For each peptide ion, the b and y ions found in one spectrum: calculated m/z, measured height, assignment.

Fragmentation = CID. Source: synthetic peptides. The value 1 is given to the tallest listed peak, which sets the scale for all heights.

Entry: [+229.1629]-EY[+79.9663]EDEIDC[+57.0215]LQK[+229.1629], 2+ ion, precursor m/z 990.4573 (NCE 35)
(359.213 0.060) b1
(376.276 0.180) y1
(504.334 0.130) y2
(602.242 0.060) b2
(617.418 0.080) y3
(731.285 0.130) b3
(777.449 1.000) y4
(846.312 0.750) b4
(892.476 0.330) y5
(975.355 0.140) b5
(1005.560 0.150) y6
(1088.439 0.210) b6
(1134.603 0.540) y7
(1203.466 0.890) b7
(1249.630 0.120) y8
(1363.496 0.050) b8
(1378.672 0.050) y9
(1476.580 0.080) b9
(1604.639 0.150) b10
(1621.702 0.070) y10

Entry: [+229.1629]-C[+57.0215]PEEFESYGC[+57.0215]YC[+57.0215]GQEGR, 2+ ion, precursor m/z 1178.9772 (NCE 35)
(361.183 0.020) y3
(390.201 0.430) b1
(487.254 0.020) b2
(489.242 0.020) y4
(543.708 0.010) y9(2+)
(546.263 0.110) y5
(616.296 0.300) b3
(625.240 0.010) y10(2+)
(706.294 0.120) y6
(733.277 0.010) y12(2+)
(745.339 0.500) b4
(869.357 0.220) y7
(871.333 0.040) y14(2+)
(892.407 0.320) b5
(935.854 0.020) y15(2+)
(984.380 0.140) y16(2+)
(1021.450 0.770) b6
(1029.388 0.150) y8
(1086.409 0.620) y9
(1108.482 0.300) b7
(1249.472 0.340) y10
(1271.545 0.240) b8
(1328.567 0.130) b9
(1336.505 0.850) y11
(1465.547 0.290) y12
(1488.597 0.150) b10
(1612.615 0.460) y13
(1651.661 0.120) b11
(1741.658 0.210) y14
(1811.691 0.090) b12
(1868.713 0.030) b13
(1870.701 0.040) y15
(1967.753 1.000) y16
(1996.771 0.070) b14

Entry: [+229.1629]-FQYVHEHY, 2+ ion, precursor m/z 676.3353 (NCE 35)
(319.140 0.250) y2
(377.239 0.030) b1
(448.183 0.080) y3
(452.748 0.130) b5(2+)
(488.220 0.010) y7(2+)
(505.297 0.050) b2
(517.269 0.350) b6(2+)
(585.242 1.000) y4
(585.798 0.530) b7(2+)
(684.310 0.020) y5
(767.429 0.330) b4
(847.373 0.020) y6
(904.488 0.380) b5
(975.432 0.030) y7
(1033.530 0.680) b6

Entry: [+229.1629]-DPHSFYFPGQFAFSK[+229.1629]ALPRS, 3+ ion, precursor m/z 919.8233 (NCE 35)
(345.197 0.330) b1
(359.204 0.050) y3
(407.208 0.020) b5(2+)
(442.250 0.020) b2
(450.795 0.010) y6(2+)
(472.288 0.030) y4
(488.740 0.050) b6(2+)
(543.325 0.050) y5
(562.274 0.010) b7(2+)
(567.845 0.020) y8(2+)
(579.309 0.050) b3
(603.364 0.020) y9(2+)
(639.311 0.030) b9(2+)
(666.341 0.040) b4
(676.898 0.030) y10(2+)
(703.341 0.030) b10(2+)
(740.927 0.030) y11(2+)
(776.875 0.090) b11(2+)
(812.393 0.050) b12(2+)
(813.409 0.080) b5
(817.964 0.530) y13(2+)
(891.499 0.360) y14(2+)
(900.583 0.110) y6
(929.444 0.010) b14(2+)
(973.030 0.110) y15(2+)
(976.473 0.100) b6
(987.615 0.050) y7
(1046.564 0.110) y16(2+)
(1090.081 0.230) y17(2+)
(1108.073 0.030) b15(2+)
(1123.541 0.160) b7
(1134.683 0.060) y8
(1143.591 0.060) b16(2+)
(1158.610 0.040) y18(2+)
(1200.133 0.170) b17(2+)
(1205.720 0.070) y9
(1207.136 1.000) y19(2+)
(1277.615 0.040) b9
(1352.789 0.040) y10
(1405.674 0.010) b10
(1480.847 0.020) y11
(1537.869 0.020) y12
(1634.922 0.100) y13
(1781.990 0.020) y14

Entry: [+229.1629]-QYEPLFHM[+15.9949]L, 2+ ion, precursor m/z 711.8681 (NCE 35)
(279.137 0.050) y2
(358.229 0.040) b1
(416.196 0.190) y3
(521.292 0.030) b2
(572.803 1.000) b7(2+)
(646.321 0.990) b8(2+)
(650.335 0.360) b3
(747.387 0.020) b4
(773.401 0.180) y6
(860.472 0.350) b5
(1007.540 0.850) b6
(1065.507 0.020) y8
(1144.599 0.140) b7

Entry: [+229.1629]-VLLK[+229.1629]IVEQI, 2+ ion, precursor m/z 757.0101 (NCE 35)
(329.239 0.120) b1
(442.323 0.140) b2
(456.836 0.350) b4(2+)
(488.271 0.010) y4
(513.378 0.510) b5(2+)
(555.407 0.100) b3
(562.912 0.420) b6(2+)
(601.356 0.010) y5
(627.433 1.000) b7(2+)
(691.463 0.760) b8(2+)
(912.665 0.070) b4
(958.613 0.130) y6
(1025.749 0.060) b5
(1071.698 0.110) y7
(1124.817 0.090) b6
(1184.782 0.180) y8
(1253.860 0.060) b7

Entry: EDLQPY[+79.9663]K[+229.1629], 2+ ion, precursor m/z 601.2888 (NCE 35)
(245.077 0.010) b2
(358.161 0.370) b3
(376.276 0.130) y1
(422.712 0.210) y4(2+)
(479.254 0.030) y5(2+)
(486.219 0.360) b4
(536.768 0.020) y6(2+)
(583.272 0.090) b5
(619.305 0.020) y2
(716.358 1.000) y3
(826.302 0.060) b6
(844.417 0.020) y4